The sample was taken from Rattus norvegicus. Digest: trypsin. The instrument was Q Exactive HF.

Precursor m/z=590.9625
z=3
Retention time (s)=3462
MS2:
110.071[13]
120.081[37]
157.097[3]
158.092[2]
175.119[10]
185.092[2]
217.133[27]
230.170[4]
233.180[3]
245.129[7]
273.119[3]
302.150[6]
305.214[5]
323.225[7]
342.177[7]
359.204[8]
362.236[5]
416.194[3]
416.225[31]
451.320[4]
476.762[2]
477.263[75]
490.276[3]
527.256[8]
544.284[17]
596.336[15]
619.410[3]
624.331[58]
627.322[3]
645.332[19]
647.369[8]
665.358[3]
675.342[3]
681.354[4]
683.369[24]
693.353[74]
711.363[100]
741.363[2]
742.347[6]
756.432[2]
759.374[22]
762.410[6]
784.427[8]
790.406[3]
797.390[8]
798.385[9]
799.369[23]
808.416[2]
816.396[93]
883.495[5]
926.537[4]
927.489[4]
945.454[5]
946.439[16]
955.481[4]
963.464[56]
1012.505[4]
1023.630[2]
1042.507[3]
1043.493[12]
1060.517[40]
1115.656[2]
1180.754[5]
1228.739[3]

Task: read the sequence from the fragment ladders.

Precursor (3+) at m/z 590.9625: neutral mass 1769.866 Da.

Starting from water plus a proton (19.018), the y series reads from the C-terminus:
y1 175.119: +156.101 = R
y3 359.204: +184.085 = a mass that would fit P + S
y4 416.225: +57.021 = G
y5 544.284: +128.059 = Q
y6 645.332: +101.048 = T
y7 759.374: +114.042 = N
y8 816.396: +57.022 = G
y9 963.464: +147.068 = F
y10 1060.517: +97.053 = P
The last y ion falls 710.36 short of MH+, which corresponds to a stretch that the mass alone does not identify

The b ladder begins at 1.007 (a proton) and is read from the N-terminus:
b1 362.236: +361.229 = G with the terminal +304.21
b2 477.263: +115.027 = D
b3 624.331: +147.068 = F
b4 711.363: +87.032 = S
b5 808.416: +97.053 = P
b6 955.481: +147.065 = F
b7 1012.505: +57.024 = G

Reading, N- to C-terminus: [TMTpro]-GDFSPFGNTQG<184.085>R (unresolved stretches are given as masses).

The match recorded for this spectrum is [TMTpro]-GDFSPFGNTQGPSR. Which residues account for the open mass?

PS weighs 184.085, for the gap of 184.085.
Its calculated mass is 1769.866 Da, and the precursor gives 1769.866.

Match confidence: 0.99
Labelled peaks:
| m/z | ion |
|---|---|
| 120.081 | F immonium |
| 157.097 | internal SP-CO |
| 158.092 | y1-NH3 |
| 175.119 | y1 |
| 185.092 | internal SP |
| 217.133 | internal PF-CO |
| 245.129 | internal PF |
| 273.119 | internal GNT |
| 302.150 | internal PFG |
| 305.214 | tag ion |
| 342.177 | y3-NH3 |
| 359.204 | y3 |
| 362.236 | b1 |
| 416.194 | internal PFGN |
| 416.225 | y4 |
| 477.263 | b2 |
| 527.256 | y5-NH3 |
| 544.284 | y5 |
| 596.336 | a3 |
| 624.331 | b3 |
| 627.322 | y6-H2O |
| 645.332 | y6 |
| 683.369 | a4 |
| 693.353 | b4-H2O |
| 711.363 | b4 |
| 741.363 | y7-H2O |
| 742.347 | y7-NH3 |
| 759.374 | y7 |
| 790.406 | b5-H2O |
| 798.385 | y8-H2O |
| 799.369 | y8-NH3 |
| 808.416 | b5 |
| 816.396 | y8 |
| 927.489 | a6 |
| 945.454 | y9-H2O |
| 946.439 | y9-NH3 |
| 955.481 | b6 |
| 963.464 | y9 |
| 1012.505 | b7 |
| 1042.507 | y10-H2O |
| 1043.493 | y10-NH3 |
| 1060.517 | y10 |